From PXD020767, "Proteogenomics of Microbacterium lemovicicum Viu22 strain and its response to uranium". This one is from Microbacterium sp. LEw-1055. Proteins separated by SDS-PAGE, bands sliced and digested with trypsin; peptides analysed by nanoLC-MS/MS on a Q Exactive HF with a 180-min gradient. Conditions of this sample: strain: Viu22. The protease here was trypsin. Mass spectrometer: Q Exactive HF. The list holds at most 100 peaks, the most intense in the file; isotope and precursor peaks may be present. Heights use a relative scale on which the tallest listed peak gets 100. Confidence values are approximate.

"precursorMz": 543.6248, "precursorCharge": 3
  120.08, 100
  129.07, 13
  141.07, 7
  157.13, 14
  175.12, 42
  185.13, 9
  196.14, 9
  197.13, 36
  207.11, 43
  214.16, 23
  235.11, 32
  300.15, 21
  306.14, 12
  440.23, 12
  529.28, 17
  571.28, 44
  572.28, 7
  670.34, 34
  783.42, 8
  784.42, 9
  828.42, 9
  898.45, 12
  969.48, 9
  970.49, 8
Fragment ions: immonium F (120.08), int AL-CO (157.13), y(1) (175.12), int AL (185.13), int SF-CO (207.11), a(2) (214.16), int SF (235.11), int LAD (300.15), int SFA (306.14), y(3) (440.23), b(5)-H2O (529.28), y(4) (571.28), y(4)+i (572.28), y(5) (670.34), y(6) (783.42), b(8)-H2O (828.42), y(7) (898.45), y(8) (969.48), y(8)+i (970.49)
Peptide matches:
  QLSFALADLVMQHR - 99%
Modified residues: none
Chemical formula: C72H117N21O20S
Calculated mass: 1627.8504 Da
Precursor error: +1.3 ppm
Share of listed intensity explained: 86%
Backbone bonds with an ion: 7 of 13